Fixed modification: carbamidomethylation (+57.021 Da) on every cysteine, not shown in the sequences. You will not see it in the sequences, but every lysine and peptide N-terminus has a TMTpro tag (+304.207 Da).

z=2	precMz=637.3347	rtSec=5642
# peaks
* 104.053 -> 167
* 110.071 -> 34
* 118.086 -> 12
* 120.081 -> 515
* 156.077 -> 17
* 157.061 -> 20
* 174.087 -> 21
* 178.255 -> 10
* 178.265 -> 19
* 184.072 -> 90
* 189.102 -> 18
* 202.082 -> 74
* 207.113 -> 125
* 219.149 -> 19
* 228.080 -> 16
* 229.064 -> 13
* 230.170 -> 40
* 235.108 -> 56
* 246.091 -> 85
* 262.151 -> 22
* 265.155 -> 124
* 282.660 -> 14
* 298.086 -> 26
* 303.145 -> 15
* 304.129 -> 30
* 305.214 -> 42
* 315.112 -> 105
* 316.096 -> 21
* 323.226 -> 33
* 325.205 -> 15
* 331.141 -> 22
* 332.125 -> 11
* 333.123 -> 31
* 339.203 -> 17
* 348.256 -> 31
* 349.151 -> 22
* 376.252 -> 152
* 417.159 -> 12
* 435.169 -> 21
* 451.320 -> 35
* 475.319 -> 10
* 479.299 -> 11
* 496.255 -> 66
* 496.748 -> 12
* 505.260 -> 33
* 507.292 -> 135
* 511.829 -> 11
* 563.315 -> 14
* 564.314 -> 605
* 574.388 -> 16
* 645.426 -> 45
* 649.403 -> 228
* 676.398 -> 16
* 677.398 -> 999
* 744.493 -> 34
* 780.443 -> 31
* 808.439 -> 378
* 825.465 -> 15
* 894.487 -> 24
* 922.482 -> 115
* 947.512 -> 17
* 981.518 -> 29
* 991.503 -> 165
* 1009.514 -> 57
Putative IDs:
- AMGIMNSFV, secure, 99%
Modifications: only the fixed ones; Formula: C50[13C]7H93N11[15N]2O15S2; Monoisotopic mass: 1272.6531 Da; Error: +1.4 ppm; Cleavages seen: 8 of 8; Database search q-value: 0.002; Order not shown by the fragments: none
Ion assignments: b_4 (677.398) | b_3 (564.314) | imm(F) (120.081) | b_5 (808.439) | a_4 (649.403) | imm(M) (104.053) | b_7-18 (991.503) | b_1 (376.252) | b_2 (507.292) | int SF-28 (207.113) | y_2 (265.155) | b_6 (922.482) | int MNS-18 (315.112) | int NS-18 (184.072) | int MN (246.091) | int NS (202.082) | b_7 (1009.514) | int SF (235.108) | intact tag (305.214) | a_5 (780.443) | int MNS (333.123) | a_1 (348.256) | a_7 (981.518) | a_6 (894.487) | int NSF-18 (331.141) | int NSF (349.151) | int NS-28 (174.087) | y_1 (118.086) | a_2 (479.299)

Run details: The material is from Mus musculus. Sample conditions: material: heart. Digest: trypsin. Spectra were acquired by HCD fragmentation; the instrument was Orbitrap Fusion Lumos.